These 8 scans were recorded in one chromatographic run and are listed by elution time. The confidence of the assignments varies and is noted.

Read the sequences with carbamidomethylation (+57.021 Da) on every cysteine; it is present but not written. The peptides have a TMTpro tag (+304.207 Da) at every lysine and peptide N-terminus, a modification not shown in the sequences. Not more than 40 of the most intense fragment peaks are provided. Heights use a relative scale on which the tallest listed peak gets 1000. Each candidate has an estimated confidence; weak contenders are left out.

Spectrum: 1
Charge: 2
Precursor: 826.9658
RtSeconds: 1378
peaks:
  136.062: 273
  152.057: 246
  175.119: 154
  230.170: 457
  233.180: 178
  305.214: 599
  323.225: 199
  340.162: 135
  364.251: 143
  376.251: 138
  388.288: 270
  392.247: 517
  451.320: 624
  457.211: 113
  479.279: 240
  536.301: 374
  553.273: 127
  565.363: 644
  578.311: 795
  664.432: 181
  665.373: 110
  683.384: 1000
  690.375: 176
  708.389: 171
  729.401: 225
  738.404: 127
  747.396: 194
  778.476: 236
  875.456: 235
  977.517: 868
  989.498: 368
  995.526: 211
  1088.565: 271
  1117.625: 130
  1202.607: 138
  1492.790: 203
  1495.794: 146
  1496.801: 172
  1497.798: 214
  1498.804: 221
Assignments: 451.320 -> y(1), 565.363 -> y(2), 664.432 -> y(3), 778.476 -> y(4), 1117.625 -> y(8), 392.247 -> b(1), 479.279 -> b(2), 536.301 -> b(3), 690.375 -> b(5), 747.396 -> b(6), 875.456 -> b(7), 989.498 -> b(8), 1088.565 -> b(9), 1202.607 -> b(10), 364.251 -> a(1), 340.162 -> int. PGGQ, 553.273 -> int. PGGQNV, 305.214 -> whole tag
Proposed sequence: SSGPGGQNVNK (99%)
Backbone bonds with an ion: 9 of 10
Protein's organism: Mus musculus

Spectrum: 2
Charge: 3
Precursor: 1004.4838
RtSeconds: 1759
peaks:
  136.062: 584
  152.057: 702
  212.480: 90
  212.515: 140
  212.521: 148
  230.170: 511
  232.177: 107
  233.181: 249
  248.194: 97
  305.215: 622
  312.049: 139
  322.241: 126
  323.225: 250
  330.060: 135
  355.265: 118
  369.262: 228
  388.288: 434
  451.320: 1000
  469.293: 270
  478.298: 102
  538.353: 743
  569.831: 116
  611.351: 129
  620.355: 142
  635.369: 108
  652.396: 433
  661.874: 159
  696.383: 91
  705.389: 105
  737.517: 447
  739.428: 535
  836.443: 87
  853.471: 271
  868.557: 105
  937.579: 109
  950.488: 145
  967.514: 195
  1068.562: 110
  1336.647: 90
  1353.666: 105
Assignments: 451.320 -> y(1), 538.353 -> y(2), 652.396 -> y(3), 739.428 -> y(4), 853.471 -> y(5), 967.514 -> y(6), 1068.562 -> y(7), 1353.666 -> y(11), 737.517 -> b(1), 369.262 -> b(1)^2+, 868.557 -> b(2), 635.369 -> y(3)-NH3, 836.443 -> y(5)-NH3, 950.488 -> y(6)-NH3, 1336.647 -> y(11)-NH3, 937.579 -> b(3)-H3PO4, 469.293 -> b(3)-H3PO4^2+, 569.831 -> b(6)-H3PO4^2+, 620.355 -> b(7)-H3PO4^2+, 305.215 -> whole tag
Proposed sequence: KMS[+79.9663]GGSTM[+15.9949]SSGGGNTNNSNSK (70%) or KMSGGS[+79.9663]TM[+15.9949]SSGGGNTNNSNSK (25%)
The doubt is over which residue is modified.
Protein's organism: Mus musculus

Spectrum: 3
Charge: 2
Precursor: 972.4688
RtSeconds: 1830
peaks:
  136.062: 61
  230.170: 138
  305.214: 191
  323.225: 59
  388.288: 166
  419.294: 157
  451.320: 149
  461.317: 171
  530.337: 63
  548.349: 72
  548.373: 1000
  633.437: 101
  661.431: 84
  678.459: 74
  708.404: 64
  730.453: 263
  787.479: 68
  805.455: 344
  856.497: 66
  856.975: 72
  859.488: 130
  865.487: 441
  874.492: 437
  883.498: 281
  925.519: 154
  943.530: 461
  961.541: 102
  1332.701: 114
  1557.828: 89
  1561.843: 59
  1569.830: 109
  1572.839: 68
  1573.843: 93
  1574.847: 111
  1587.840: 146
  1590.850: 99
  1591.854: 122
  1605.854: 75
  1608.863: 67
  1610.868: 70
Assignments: 451.320 -> y(1), 548.373 -> y(2), 708.404 -> y(3), 805.455 -> y(4), 461.317 -> b(1), 548.349 -> b(2), 661.431 -> b(3), 530.337 -> b(2)-H2O, 730.453 -> b(4)-H3PO4, 787.479 -> b(5)-H3PO4, 633.437 -> a(3), 305.214 -> whole tag
Proposed sequence: RSLS[+79.9663]GSS[+79.9663]PCPK (60%) or RSLSGS[+79.9663]S[+79.9663]PCPK (20%) or RSLS[+79.9663]GS[+79.9663]SPCPK (20%)
The doubt is over which residue is modified.
Protein's organism: Mus musculus

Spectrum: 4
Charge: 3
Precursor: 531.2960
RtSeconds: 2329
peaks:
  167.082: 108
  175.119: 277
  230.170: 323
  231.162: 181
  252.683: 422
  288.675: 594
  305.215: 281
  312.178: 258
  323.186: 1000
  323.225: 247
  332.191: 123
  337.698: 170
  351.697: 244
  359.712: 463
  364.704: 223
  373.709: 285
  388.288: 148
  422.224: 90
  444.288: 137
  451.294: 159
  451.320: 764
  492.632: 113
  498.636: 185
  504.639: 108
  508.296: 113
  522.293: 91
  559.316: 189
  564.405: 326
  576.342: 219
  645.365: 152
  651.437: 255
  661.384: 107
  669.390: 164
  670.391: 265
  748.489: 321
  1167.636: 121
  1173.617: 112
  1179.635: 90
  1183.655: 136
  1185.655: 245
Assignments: 451.320 -> y(1), 564.405 -> y(2), 651.437 -> y(3), 748.489 -> y(4), 231.162 -> b(1)^2+, 576.342 -> b(2), 288.675 -> b(2)^2+, 559.316 -> b(2)-NH3, 645.365 -> b(3)-H3PO4, 323.186 -> b(3)-H3PO4^2+, 373.709 -> b(4)-H3PO4^2+, 522.293 -> b(7)-H3PO4^2+, 498.636 -> precursor-H3PO4^3+, 305.215 -> whole tag
Proposed sequence: RDS[+79.9663]TPSLK (75%) or RDST[+79.9663]PSLK (25%)
The doubt is over which residue is modified.
Protein's organism: Mus musculus

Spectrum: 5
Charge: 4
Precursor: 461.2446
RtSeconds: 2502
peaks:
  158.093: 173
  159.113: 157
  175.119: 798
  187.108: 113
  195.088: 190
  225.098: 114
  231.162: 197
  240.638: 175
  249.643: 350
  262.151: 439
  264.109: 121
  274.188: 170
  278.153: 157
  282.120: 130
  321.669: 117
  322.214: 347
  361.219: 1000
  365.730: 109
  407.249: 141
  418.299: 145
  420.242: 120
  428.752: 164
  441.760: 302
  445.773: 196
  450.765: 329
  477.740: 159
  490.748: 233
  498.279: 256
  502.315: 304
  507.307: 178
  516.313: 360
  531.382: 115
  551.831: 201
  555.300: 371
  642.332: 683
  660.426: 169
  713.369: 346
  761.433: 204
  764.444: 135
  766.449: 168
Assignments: 175.119 -> y(1), 274.188 -> y(2), 361.219 -> y(3), 498.279 -> y(4), 249.643 -> y(4)^2+, 555.300 -> y(5), 278.153 -> y(5)^2+, 642.332 -> y(6), 321.669 -> y(6)^2+, 713.369 -> y(7), 231.162 -> b(1)^2+, 158.093 -> y(1)-NH3, 240.638 -> y(4)-H2O^2+, 322.214 -> b(3)-H3PO4^2+, 365.730 -> b(4)-H3PO4^2+, 516.313 -> b(7)-H3PO4^2+, 551.831 -> b(8)-H3PO4^2+, 159.113 -> int. SV-CO, 187.108 -> int. SV, 195.088 -> int. GH, 225.098 -> int. HS, 264.109 -> int. SGH-H2O, 282.120 -> int. SGH
Proposed sequence: RLS[+79.9663]STSLASGHSVR (80%) or RLSS[+79.9663]TSLASGHSVR (15%)
The doubt is over which residue is modified.
Protein's organism: Mus musculus

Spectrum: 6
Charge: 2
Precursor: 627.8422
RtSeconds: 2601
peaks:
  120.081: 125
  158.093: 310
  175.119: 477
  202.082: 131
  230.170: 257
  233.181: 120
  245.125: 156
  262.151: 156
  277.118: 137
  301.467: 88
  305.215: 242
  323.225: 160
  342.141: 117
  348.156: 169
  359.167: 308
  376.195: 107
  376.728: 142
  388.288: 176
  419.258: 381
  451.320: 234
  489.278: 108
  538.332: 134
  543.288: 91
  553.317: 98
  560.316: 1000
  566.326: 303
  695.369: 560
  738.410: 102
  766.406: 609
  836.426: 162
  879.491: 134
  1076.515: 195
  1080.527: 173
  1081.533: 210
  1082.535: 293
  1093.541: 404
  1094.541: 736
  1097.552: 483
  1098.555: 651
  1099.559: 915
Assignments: 175.119 -> y(1), 262.151 -> y(2), 376.195 -> y(3), 489.278 -> y(4), 560.316 -> y(5), 836.426 -> y(7), 419.258 -> b(1), 566.326 -> b(2), 695.369 -> b(3), 766.406 -> b(4), 879.491 -> b(5), 158.093 -> y(1)-NH3, 245.125 -> y(2)-NH3, 359.167 -> y(3)-NH3, 543.288 -> y(5)-NH3, 538.332 -> a(2), 738.410 -> a(4), 202.082 -> int. NS, 277.118 -> int. FE, 348.156 -> int. FEA, 120.081 -> F immonium, 305.215 -> whole tag
Proposed sequence: NFEALNSR (99%)
Backbone bonds with an ion: 7 of 7
Protein's organism: Mus musculus

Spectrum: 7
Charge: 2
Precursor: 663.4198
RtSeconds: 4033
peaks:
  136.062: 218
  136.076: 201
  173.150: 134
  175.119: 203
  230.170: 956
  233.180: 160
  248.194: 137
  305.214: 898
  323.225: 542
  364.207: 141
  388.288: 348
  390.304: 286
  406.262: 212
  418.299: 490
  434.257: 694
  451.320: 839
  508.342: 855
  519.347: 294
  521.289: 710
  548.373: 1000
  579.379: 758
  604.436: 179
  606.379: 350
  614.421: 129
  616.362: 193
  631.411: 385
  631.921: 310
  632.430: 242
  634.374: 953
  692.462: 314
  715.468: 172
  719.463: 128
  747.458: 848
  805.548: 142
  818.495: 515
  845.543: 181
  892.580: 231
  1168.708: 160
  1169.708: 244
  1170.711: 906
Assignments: 451.320 -> y(1), 508.342 -> y(2), 579.379 -> y(3), 692.462 -> y(4), 805.548 -> y(5), 892.580 -> y(6), 434.257 -> b(1), 521.289 -> b(2), 634.374 -> b(3), 747.458 -> b(4), 818.495 -> b(5), 616.362 -> b(3)-H2O, 406.262 -> a(1), 606.379 -> a(3), 719.463 -> a(4), 305.214 -> whole tag
Proposed sequence: ESLLAGK (99%)
Backbone bonds with an ion: 6 of 6
Protein's organism: Mus musculus

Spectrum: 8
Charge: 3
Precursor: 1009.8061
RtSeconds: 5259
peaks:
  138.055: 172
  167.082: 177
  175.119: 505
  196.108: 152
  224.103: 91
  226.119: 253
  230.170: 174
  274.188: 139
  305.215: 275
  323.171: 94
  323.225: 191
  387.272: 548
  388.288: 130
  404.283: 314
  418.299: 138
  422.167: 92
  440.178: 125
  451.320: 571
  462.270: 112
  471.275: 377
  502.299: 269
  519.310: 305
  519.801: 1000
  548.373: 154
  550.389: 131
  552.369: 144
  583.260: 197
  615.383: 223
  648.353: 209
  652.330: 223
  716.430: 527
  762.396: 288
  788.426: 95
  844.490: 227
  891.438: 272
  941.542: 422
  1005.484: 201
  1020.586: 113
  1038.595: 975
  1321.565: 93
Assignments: 175.119 -> y(1), 274.188 -> y(2), 387.272 -> y(3), 502.299 -> y(4), 615.383 -> y(5), 716.430 -> y(6), 844.490 -> y(7), 941.542 -> y(8), 471.275 -> y(8)^2+, 1038.595 -> y(9), 519.801 -> y(9)^2+, 404.283 -> b(1), 519.310 -> b(2), 648.353 -> b(3), 762.396 -> b(4), 891.438 -> b(5), 1005.484 -> b(6), 462.270 -> y(8)-H2O^2+, 1020.586 -> y(9)-H2O, 1321.565 -> b(9)-H2O, 226.119 -> int. PQ, 323.171 -> int. PPQ, 652.330 -> int. PPQTLD, 305.215 -> whole tag
Proposed sequence: VDENENCSSLGS[+79.9663]PSEPPQTLDLVR (55%) or VDENENCSSLGSPS[+79.9663]EPPQTLDLVR (20%) or VDENENCSS[+79.9663]LGSPSEPPQTLDLVR (15%) or VDENENCS[+79.9663]SLGSPSEPPQTLDLVR (10%)
The doubt is over which residue is modified.
Protein's organism: Mus musculus

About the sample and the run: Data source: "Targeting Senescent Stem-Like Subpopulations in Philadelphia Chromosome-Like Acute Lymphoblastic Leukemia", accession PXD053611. Taxon: Mus musculus. The study looks for mechanisms of therapeutic escape in CRLF2-rearranged Ph-like acute lymphoblastic leukemia patient-derived xenografts treated in vivo with the JAK inhibitor ruxolitinib. Leukemia cells harvested at five treatment timepoints from two xenograft models were combined in one TMT16 phosphoproteomics pool. The pool was fractionated, and each run is one fraction. Cells were lysed, digested, desalted and labelled with TMT16, then pooled. The pool was separated by high-pH HPLC into 40 fractions concatenated to 20. Phosphopeptides were enriched with TiO2 and analysed on a Q Exactive HF. The sample: run type: fraction series; material: leukemia cells from xenograft; health: CRLF2-rearranged Ph-like B-cell acute lymphoblastic leukemia; treatment: ruxolitinib in vivo; extract: TiO2 phosphopeptide enrichment; mixed channels: ruxolitinib 0, 3, 7, 28, 56 days in two xenograft models; fraction: 20. The proteins were cleaved with trypsin. The peptide ions were fragmented by HCD; the mass spectrometer was Q Exactive HF.